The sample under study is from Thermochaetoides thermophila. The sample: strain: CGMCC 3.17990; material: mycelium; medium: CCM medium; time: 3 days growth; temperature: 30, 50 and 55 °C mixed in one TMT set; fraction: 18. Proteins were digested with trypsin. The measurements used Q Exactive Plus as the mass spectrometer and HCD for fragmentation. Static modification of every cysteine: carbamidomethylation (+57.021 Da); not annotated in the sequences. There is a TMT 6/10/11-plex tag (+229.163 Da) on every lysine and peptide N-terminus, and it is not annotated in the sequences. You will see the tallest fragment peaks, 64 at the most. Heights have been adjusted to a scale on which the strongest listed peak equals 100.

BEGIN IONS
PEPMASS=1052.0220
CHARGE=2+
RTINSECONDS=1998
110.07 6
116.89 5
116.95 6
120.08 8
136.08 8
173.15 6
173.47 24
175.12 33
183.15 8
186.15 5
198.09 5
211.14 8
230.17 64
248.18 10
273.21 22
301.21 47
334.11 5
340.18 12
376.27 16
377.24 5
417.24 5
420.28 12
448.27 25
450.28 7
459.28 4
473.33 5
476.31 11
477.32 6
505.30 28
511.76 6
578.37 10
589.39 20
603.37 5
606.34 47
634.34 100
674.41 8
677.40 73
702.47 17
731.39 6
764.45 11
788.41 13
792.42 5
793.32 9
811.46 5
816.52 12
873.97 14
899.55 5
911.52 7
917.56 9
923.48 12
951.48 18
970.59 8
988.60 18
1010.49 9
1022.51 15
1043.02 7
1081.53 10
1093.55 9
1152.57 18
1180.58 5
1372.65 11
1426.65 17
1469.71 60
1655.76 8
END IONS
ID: AFGEPGYAASMDFILER
Match probability: 99%
Monoisotopic mass: 2102.0346 Da
Error: -2.4 ppm
Intensity explained: 69%
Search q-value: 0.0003
Protein: Peptide hydrolase (CTHT_0050060, G0SBF2)
Residues: 55-71
Measured neutral mass: 2102.029 Da
Fragment matches:
m/z 120.08: imm. F
m/z 136.08: imm. Y
m/z 175.12: y1
m/z 230.17: cleaved tag
m/z 273.21: a1
m/z 301.21: b1
m/z 334.11: internal SMD
m/z 417.24: y3
m/z 420.28: a2
m/z 448.27: b2
m/z 505.30: b3
m/z 606.34: a4
m/z 634.34: b4
m/z 677.40: y5
m/z 731.39: b5
m/z 788.41: b6
m/z 792.42: y6
m/z 923.48: a7
m/z 951.48: b7
m/z 1010.49: y8
m/z 1022.51: b8
m/z 1043.02: p-H2O 2+
m/z 1081.53: y9
m/z 1093.55: b9
m/z 1152.57: y10
m/z 1180.58: b10
m/z 1372.65: y12
m/z 1426.65: b12
m/z 1469.71: y13
m/z 1655.76: y15